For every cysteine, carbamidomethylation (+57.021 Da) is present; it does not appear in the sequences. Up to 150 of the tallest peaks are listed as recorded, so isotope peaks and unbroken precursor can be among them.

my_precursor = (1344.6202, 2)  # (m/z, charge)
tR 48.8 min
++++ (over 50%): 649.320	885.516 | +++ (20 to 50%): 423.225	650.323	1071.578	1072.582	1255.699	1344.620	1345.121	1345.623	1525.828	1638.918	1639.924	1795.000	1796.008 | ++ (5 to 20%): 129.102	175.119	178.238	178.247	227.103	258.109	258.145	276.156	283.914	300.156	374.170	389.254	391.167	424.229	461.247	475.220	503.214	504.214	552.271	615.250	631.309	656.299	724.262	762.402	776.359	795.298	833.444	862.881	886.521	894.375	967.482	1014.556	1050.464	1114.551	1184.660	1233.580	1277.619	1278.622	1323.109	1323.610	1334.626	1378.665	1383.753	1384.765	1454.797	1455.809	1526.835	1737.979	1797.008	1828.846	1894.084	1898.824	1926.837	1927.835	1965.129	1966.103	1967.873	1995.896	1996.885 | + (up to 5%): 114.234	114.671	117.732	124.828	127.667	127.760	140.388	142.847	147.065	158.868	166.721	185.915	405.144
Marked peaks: y5 649.320; precursor++ 13C2 1345.623; precursor++ 1344.620; y5 13C 650.323; y3 423.225; precursor++ 13C 1345.121; int. PEFE 503.214; y6 762.402; b10 1277.619; int. PEF 374.170; b16 1926.837; b10 13C 1278.622; y7 833.444; b5 656.299; y5-H2O 631.309; b16 13C 1927.835; y4 552.271; b9 1114.551; b11 1378.665; y1-H2O 129.102; b14++ 862.881; b8 967.482; y2-H2O 258.145; y2 276.156; y3 13C 424.229; int. PEFE 13C 504.214
Candidates:
1. [+26.0157]-TEENRPLTFYTGCEMALPEFEK [0.75]
Observed mass: 2687.226 Da

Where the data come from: Source organism: Prevotella intermedia ATCC 25611 = DSM 20706. Digested with trypsin. MS instrument: Orbitrap Fusion Lumos | fragmentation: HCD.